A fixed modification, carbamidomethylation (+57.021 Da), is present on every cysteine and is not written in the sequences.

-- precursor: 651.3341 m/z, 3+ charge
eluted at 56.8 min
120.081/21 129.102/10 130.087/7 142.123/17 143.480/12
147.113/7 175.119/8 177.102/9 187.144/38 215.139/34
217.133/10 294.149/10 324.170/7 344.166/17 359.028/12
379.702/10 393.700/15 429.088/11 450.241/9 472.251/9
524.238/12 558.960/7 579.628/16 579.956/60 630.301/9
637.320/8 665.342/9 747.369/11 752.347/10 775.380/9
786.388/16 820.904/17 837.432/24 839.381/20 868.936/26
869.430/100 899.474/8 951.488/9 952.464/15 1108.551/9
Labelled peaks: y1 = 147.11, y2 = 294.15, y4 = 524.24, y5 = 637.32, y6 = 752.35, y7 = 839.38, y8 = 952.46, y10 = 1108.55, y13++ = 747.37, y14++ = 820.90, y15++ = 869.43, y15+++ = 579.96, b2 = 215.14, y1-H2O = 129.10, y1-NH3 = 130.09, y7-CH4SO = 775.38, y15-CH4SO++ = 837.43, a2 = 187.14, int. PFTFH = 630.30, imm(F) = 120.08
Suggested sequence: ITPFTFHGVISN[+0.9840]ITEM[+15.9949]K (99%)
Mods: deamidation on N12 and oxidation on M16
Theoretical neutral mass: 1950.9761 Da
Explained intensity: 64%
Cleavages seen: 11 of 16
Taxon: Caenorhabditis elegans
Stretches of unproven order: I1-T2, T5-H7, G8-V9, T14-E15

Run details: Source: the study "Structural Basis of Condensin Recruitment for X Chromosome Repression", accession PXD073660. Derived from Caenorhabditis elegans. Sample conditions: treatment: BS3 cross-linking; dose: 0.5 mM BS3; extract: in-gel trypsin digest of cross-linked bands. Digestion of the proteins employed trypsin. Mass spectrometer: Orbitrap Ascend.